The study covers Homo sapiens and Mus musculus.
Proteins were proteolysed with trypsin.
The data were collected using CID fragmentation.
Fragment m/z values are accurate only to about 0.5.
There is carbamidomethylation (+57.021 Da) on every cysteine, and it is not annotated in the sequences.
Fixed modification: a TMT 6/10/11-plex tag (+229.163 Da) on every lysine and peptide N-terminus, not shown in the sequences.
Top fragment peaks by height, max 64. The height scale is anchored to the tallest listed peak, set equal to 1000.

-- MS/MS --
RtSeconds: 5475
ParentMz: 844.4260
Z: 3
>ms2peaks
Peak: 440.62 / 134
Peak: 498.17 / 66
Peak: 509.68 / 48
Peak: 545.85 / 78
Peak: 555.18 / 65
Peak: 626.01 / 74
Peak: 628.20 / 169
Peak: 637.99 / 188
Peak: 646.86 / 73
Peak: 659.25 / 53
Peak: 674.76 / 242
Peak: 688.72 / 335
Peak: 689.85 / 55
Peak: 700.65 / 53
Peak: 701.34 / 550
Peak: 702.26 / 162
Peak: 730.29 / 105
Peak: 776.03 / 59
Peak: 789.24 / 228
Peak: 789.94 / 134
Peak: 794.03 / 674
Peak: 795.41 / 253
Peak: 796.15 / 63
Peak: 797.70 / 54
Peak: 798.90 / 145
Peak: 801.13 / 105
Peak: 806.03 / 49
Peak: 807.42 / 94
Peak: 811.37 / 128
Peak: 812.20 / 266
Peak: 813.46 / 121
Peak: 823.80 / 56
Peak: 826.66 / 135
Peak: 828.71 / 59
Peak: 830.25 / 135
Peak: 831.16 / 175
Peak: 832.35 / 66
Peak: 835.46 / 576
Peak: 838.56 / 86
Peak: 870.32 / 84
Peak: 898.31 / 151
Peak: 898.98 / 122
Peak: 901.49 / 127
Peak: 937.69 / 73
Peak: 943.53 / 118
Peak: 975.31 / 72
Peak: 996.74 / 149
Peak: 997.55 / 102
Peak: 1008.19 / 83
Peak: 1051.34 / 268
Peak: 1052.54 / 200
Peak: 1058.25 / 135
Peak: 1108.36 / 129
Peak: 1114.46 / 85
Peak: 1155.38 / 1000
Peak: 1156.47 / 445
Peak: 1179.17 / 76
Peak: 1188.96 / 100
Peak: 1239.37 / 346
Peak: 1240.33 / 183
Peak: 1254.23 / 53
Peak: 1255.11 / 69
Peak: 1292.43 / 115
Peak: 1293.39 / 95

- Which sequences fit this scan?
  GPGGGAGGTGPLMHPDAAAAAAAAAER, 99%

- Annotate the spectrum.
  - 498.17: b4
- 555.18: b5
- 626.01: b6
- 646.86: y14^2
- 659.25: y7
- 688.72: b14^2
- 730.29: y8
- 801.13: y9
- 830.25: b17^2
- 838.56: p-H2O^3
- 870.32: a10
- 898.31: b10
- 901.49: b19^2
- 943.53: y11
- 1008.19: b22^2 or y23-H2O^2
- 1058.25: y12
- 1108.36: b12
- 1155.38: y13
- 1156.47: y13 iso1
- 1179.17: b26^2
- 1239.37: b13
- 1240.33: b13 iso1
- 1292.43: y14
- 1293.39: y14 iso1

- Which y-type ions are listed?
  y7, y8, y9, y11, y12, y13 and y14.